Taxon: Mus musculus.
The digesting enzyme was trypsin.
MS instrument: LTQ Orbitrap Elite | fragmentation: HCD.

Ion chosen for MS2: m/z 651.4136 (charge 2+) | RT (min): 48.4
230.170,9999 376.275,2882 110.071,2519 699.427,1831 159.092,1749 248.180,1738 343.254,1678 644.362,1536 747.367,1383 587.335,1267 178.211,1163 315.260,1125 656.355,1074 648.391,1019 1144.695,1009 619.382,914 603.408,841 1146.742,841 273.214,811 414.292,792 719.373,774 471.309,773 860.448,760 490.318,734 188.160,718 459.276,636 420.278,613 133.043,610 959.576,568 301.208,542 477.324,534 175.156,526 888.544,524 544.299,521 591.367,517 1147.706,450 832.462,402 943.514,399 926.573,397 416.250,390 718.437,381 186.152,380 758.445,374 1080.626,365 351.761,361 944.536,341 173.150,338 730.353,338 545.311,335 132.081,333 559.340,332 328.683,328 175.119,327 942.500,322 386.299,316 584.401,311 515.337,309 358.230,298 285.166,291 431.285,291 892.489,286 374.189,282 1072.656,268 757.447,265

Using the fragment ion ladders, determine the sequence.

The precursor, m/z 651.4136 with charge state 2+, has neutral mass 1300.813 Da.

In the y series, reading runs from the C-terminus and begins at water plus a proton (19.018):
y1 376.275: +357.257 = K(+229.16)
y2 490.318: +114.043 = N
y3 603.408: +113.090 = L/I
y4 718.437: +115.029 = D
y6 888.544: +170.107 = possibly A + V, or G + L/I (order not shown)
y7 959.576: +71.032 = A
From the final y ion to the full peptide (MH+): 342.24 = L/I with the terminal +229.16

From the N-terminus, the b series, with one proton (1.007) as its origin:
b1 343.254: +342.247 = L/I with the terminal +229.16
b2 414.292: +71.038 = A
b3 471.309: +57.017 = G
b4 584.401: +113.092 = L/I
b5 699.427: +115.026 = D
Subtract the last b ion from the whole peptide (MH+, less water): 584.38 = a stretch that the mass alone does not identify

Result: [TMT6plex]-LAGLDINK[TMT6plex], 1300.812 Da (calculated). The steps do not tell L from I, so the letters chosen there are not shown by the ladders.

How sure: 99%
Ions assigned: y1+ +K[TMT6plex] = 376.275; y2+ +N = 490.318; y3+ +I = 603.408; y4+ +D = 718.437; y6+ +GL = 888.544; y7+ +A = 959.576; b1+ +[TMT6plex]-L = 343.254; b2+ +A = 414.292; b3+ +G = 471.309; b4+ +L = 584.401; b5+ +D = 699.427; a1+ = 315.260; a2+ = 386.299; tag ion = 230.170